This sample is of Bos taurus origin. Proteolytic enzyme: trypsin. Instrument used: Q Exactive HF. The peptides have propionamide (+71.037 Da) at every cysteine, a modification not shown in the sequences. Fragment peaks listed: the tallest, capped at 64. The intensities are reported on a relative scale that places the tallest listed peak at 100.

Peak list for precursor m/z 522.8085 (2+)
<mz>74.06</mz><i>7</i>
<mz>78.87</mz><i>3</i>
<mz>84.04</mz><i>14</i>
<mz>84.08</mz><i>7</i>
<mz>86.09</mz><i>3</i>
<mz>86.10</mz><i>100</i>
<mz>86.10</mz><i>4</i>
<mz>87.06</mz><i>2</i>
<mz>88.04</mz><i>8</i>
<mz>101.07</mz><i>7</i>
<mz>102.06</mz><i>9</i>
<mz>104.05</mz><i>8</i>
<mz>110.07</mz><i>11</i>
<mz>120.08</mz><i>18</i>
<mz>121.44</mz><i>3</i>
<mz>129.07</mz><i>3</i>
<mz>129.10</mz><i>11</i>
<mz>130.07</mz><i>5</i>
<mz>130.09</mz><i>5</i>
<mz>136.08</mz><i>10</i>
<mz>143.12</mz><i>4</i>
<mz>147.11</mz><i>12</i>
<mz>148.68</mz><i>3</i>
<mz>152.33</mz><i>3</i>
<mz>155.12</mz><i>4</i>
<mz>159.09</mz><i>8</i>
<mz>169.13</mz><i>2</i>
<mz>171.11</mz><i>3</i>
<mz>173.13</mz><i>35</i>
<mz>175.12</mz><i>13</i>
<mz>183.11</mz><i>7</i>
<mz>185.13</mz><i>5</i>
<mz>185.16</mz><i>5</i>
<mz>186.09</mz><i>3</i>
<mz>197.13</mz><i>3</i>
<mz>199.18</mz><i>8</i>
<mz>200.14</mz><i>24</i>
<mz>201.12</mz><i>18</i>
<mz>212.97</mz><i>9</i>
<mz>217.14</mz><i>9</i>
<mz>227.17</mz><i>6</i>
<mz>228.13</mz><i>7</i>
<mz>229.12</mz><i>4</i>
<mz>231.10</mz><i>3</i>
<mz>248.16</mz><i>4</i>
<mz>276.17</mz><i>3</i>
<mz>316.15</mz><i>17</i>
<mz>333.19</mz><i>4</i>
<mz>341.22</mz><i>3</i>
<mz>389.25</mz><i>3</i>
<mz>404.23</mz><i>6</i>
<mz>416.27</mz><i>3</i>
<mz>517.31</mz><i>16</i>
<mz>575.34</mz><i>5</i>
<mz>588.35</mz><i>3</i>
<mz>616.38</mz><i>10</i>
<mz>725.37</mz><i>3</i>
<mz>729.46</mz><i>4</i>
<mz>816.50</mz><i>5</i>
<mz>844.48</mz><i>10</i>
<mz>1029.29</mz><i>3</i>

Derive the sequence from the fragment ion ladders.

The precursor has m/z 522.8085 and charge 2+, which gives a neutral mass of 1043.602 Da.

Reading the y ions from the C-terminus, with water plus a proton (19.018) as the start:
y1 175.12: +156.10 = R
y3 333.19: +158.07 = a gap that fits A + S, or G + T (order open)
y4 404.23: +71.04 = A
y5 517.31: +113.08 = L/I
y6 616.38: +99.07 = V
y7 729.46: +113.08 = L/I
y8 844.48: +115.02 = D
Remaining mass between the last y ion and MH+: 200.13 = a gap that fits L/I + S, or T + V (order open)

b-ion series, N-terminus onward, starting at 1.007 (a proton):
b2 201.12: +200.11 = a gap that fits L/I + S, or T + V (order open)
b3 316.15: +115.03 = D

Putting the steps together: (200.11 Da)DLVLA(158.07 Da)R. This is not a full sequence. Leu and Ile weigh the same, so both are written L.

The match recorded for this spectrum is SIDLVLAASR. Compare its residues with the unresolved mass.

SI weighs 200.116, for the gap of 200.11.
AS weighs 158.069, for the gap of 158.07.
Its calculated mass is 1043.598 Da, and the precursor gives 1043.602.

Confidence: firm, 99%
Fragment ions:
y1	175.12
y3	333.19
y4	404.23
y5	517.31
y6	616.38
y7	729.46
y8	844.48
b2	201.12
b3	316.15
b2-H2O	183.11
a2	173.13
int(LA)	185.13
int(ID)	229.12
Imm-L/I	86.10
Imm-D	88.04